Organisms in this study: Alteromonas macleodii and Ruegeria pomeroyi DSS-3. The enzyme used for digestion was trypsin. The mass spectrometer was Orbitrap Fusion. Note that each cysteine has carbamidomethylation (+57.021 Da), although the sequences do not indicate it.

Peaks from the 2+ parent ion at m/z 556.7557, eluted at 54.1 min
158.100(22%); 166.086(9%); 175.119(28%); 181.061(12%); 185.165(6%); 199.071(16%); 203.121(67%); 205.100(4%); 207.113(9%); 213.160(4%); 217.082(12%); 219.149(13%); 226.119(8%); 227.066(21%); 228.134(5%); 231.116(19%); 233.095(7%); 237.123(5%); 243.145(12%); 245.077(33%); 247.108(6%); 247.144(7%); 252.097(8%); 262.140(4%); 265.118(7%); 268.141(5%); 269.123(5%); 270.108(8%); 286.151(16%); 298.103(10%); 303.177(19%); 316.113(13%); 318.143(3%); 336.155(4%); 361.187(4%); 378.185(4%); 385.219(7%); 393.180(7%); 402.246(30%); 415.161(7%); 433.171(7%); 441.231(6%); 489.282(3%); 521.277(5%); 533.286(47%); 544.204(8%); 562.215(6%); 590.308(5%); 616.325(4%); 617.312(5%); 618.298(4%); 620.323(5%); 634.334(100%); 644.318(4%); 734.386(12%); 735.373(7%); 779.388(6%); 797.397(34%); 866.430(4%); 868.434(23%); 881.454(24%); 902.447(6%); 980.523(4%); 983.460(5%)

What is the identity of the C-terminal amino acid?
Arginine, R.

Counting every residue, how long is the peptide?
Its length is 9 residues.

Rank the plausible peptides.
EDAYTMVQR
Match probability: 99%

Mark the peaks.
634.33  y5
533.29  y4
797.40  y6
245.08  b2
402.25  y3
175.12  y1
868.43  y7
227.07  b2-H2O
303.18  y2
286.15  y2-NH3
316.11  b3
217.08  a2
298.10  b3-H2O
385.22  y3-NH3
265.12  YT internal
233.10  TM internal
562.22  b5-H2O
247.11  YT-H2O internal
779.39  y6-H2O
617.31  y5-NH3
983.46  y8
228.13  VQ internal
237.12  YT-CO internal
336.16  AYT internal
616.33  y5-H2O
205.10  TM-CO internal
318.14  AYT-H2O internal
Likely co-fragmented peptide: MVFVNKMDK [z=2] - b2 231.12, y2 262.14, b3 378.19, y3 393.18, y4 521.28, y6 734.39, y7 881.45, y8 980.52